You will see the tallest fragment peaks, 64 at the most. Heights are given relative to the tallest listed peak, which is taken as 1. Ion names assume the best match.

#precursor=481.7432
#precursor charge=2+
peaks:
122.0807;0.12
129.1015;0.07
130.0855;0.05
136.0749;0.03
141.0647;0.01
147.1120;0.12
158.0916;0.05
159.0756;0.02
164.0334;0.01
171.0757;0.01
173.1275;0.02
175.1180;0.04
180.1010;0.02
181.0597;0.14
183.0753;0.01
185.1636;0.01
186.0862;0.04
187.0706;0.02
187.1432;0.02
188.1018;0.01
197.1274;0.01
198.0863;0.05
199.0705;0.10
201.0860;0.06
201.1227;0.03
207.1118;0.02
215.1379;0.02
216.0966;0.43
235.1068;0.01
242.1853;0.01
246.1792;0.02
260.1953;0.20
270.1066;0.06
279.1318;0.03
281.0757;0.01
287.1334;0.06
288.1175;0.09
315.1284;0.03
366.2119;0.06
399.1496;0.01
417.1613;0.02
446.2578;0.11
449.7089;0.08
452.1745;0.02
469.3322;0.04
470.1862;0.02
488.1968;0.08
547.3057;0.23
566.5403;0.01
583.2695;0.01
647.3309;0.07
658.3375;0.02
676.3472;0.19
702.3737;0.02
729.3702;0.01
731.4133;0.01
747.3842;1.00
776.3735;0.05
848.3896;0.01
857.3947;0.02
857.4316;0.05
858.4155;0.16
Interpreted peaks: y1 = 147.1120, y2 = 260.1953, y4 = 446.2578, y5 = 547.3057, y6 = 676.3472, y7 = 747.3842, b2 = 216.0966, b3 = 287.1334, y1-H2O = 129.1015, y1-NH3 = 130.0855, y2-H2O = 242.1853, y6-H2O = 658.3375, y7-H2O = 729.3702, y8-H2O = 857.4316, y8-NH3 = 858.4155, b2-H2O = 198.0863, b2-NH3 = 199.0705, b3-NH3 = 270.1066, b4-NH3 = 399.1496, a2 = 188.1018, TG-H2O internal = 141.0647, TG internal = 159.0756, AE-H2O internal = 183.0753, GE internal = 187.0706, AE internal = 201.0860, ETG internal = 288.1175, ETGE internal = 417.1613
Plausible peptides:
- SQAETGEIK, confident, 99%
Modifications: none; Mass error: +0.2 ppm; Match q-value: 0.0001; From protein: Ribulose bisphosphate carboxylase large chain (rbcL, O03042); Location: 228-236; Protein's organism: Arabidopsis thaliana; Stretches of unproven order: S1-Q2, G6-E7

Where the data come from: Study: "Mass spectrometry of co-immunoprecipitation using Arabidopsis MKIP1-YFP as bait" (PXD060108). Sample species: Arabidopsis thaliana. Soluble leaf proteins immunoprecipitated with anti-YFP µMACS beads; TCA precipitation, microwave trypsin digestion, optional Phoenix cleanup; nanoAcquity C18 90-min gradient, Q Exactive DDA top12 HCD; MaxQuant. Experimental condition: strain: Col-0; extract: anti-YFP co-immunoprecipitate. Digestion enzyme: trypsin. Spectra from Q Exactive. Where isotope peaks gave a fragment's charge, it was converted to its singly charged m/z.